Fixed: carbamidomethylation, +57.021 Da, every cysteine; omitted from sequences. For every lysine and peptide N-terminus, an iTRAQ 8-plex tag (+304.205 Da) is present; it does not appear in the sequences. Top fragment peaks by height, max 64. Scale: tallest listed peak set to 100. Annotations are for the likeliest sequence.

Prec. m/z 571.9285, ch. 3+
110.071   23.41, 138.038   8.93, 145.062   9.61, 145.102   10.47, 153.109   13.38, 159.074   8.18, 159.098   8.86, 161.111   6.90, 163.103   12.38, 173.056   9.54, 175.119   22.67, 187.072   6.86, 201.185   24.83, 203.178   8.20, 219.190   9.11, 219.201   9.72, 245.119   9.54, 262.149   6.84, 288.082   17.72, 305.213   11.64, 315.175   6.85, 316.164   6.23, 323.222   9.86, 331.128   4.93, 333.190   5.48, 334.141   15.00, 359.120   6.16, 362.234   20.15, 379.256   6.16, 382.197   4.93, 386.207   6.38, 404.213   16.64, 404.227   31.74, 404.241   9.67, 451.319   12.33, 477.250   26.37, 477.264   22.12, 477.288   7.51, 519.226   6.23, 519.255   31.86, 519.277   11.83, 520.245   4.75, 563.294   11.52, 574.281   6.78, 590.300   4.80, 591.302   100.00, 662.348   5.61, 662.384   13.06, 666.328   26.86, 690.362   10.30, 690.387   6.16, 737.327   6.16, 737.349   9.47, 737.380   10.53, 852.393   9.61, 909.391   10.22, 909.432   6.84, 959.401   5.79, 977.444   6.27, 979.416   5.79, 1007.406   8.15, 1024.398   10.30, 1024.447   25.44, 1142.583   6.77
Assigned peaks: 175.12 y1 +R, 262.15 y2 +S, 333.19 y3 +A, 404.23 y4 +A, 519.26 y5 +D, 666.33 y6 +F, 737.35 y7 +A, 852.39 y8 +D, 909.39 y9 +G, 1024.45 y10 +N[+0.9840], 362.23 b1 +G, 477.26 b2 +D, 591.30 b3 +N, 690.36 b4 +V, 977.44 b7 +N[+0.9840]GD, 245.12 y2-NH3, 315.18 y3-H2O, 316.16 y3-NH3, 386.21 y4-H2O, 1007.41 y10-NH3, 574.28 b3-NH3, 959.40 b7-H2O, 563.29 a3, 662.38 a4, 145.06 int(N[+0.9840]G-CO), 159.07 int(AS), 173.06 int(N[+0.9840]G), 187.07 int(DA), 288.08 int(N[+0.9840]GD), 334.14 int(DAF), 359.12 int(N[+0.9840]GDA), 305.21 whole tag
Ranking:
  GDNVN[+0.9840]GDAFDAASR	strong, 95%
PTMs: deamidation on N5
Theoretical neutral mass: 1712.7909 Da
Error: -15.8 ppm
Matched intensity: 61%
Bond coverage: 13 of 13
Residues the ladder does not order: none

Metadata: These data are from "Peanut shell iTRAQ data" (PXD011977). Sample organism: Arachis hypogaea. The enzyme used for digestion was trypsin. Instrument of acquisition: TripleTOF 5600.